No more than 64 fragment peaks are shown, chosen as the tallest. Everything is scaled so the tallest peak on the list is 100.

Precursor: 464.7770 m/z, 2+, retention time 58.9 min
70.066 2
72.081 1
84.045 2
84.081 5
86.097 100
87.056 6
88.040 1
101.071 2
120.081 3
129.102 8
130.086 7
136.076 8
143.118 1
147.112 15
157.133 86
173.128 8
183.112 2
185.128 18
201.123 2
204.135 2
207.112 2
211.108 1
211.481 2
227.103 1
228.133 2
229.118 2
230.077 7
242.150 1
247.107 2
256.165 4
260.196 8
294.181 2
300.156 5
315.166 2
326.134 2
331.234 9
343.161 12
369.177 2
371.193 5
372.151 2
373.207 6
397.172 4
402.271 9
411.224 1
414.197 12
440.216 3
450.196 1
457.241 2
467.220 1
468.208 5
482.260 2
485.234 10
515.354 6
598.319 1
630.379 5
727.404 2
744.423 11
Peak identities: [(147.112, "y1"), (260.196, "y2"), (331.234, "y3"), (402.271, "y4"), (515.354, "y5"), (630.379, "y6"), (744.423, "y7"), (185.128, "b2"), (414.197, "b4"), (598.319, "b6"), (129.102, "y1-H2O"), (130.086, "y1-NH3"), (727.404, "y7-NH3"), (397.172, "b4-NH3"), (157.133, "a2"), (201.123, "int. DL-CO"), (228.133, "int. LN"), (229.118, "int. DL"), (230.077, "int. ND"), (256.165, "int. LAA"), (300.156, "int. DLA"), (343.161, "int. LND"), (371.193, "int. DLAA"), (84.081, "immonium K-NH3"), (86.097, "immonium L/I"), (87.056, "immonium N"), (88.040, "immonium D")]
Candidates: {"ALNDLAAIK": 0.99}
Bonds covered: 7 of 8
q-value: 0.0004
Order taken from the database: A1-L2

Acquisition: Protease used: trypsin. Source instrument: Q Exactive HF.